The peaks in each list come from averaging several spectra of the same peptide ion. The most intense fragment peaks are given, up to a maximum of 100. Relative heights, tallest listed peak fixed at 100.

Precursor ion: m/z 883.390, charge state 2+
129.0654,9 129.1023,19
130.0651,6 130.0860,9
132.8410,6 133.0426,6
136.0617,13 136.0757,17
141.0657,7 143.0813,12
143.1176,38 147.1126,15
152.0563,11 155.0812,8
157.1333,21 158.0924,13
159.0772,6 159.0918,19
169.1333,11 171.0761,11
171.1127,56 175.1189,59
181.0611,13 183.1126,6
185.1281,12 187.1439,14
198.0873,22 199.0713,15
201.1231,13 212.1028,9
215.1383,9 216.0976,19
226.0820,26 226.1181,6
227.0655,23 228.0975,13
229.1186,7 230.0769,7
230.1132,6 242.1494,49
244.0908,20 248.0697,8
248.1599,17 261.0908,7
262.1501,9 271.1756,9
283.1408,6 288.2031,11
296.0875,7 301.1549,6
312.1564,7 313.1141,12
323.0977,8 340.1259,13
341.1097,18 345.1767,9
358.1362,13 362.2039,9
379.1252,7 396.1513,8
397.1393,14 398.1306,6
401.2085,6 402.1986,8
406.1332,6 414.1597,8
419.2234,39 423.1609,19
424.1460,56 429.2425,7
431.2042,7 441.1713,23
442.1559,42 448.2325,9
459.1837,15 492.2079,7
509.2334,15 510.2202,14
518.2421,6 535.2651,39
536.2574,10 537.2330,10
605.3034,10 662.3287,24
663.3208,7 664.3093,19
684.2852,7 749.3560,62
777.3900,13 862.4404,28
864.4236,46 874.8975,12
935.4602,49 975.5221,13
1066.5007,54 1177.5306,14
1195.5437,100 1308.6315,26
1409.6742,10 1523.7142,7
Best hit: Q[Gln->pyro-Glu]DNTIEM[Oxidation]ASLESC[Carbamidomethyl]IR
ID confidence: confident, 99%
Lower-ranked matches: none
Modifications: cyclisation to pyroglutamate on Q1, oxidation on M7 and carbamidomethylation on C13; Theoretical neutral mass: 1764.7659 Da; Explained intensity: 29%; From protein: Glutamine--tRNA ligase (glnS, P00962); Species: Escherichia coli
Fragment assignments: {"175.1189": "y1", "424.1460": "b4-H2O", "935.4602": "y8", "864.4236": "y7", "442.1559": "b4", "535.2651": "y4", "227.0655": "b2", "664.3093": "y5", "341.1097": "b3", "199.0713": "a2", "777.3900": "y6", "158.0924": "y1-NH3", "313.1141": "a3", "288.2031": "y2", "537.2330": "b5-H2O", "271.1756": "y2-NH3", "448.2325": "y3", "323.0977": "b3-H2O", "414.1597": "a4", "431.2042": "y3-NH3", "684.2852": "b6", "518.2421": "y4-NH3", "401.2085": "internal-ASLE", "133.0426": "Imm-C(cam)"}

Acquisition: The material is from Escherichia coli. The fragmentation method was HCD.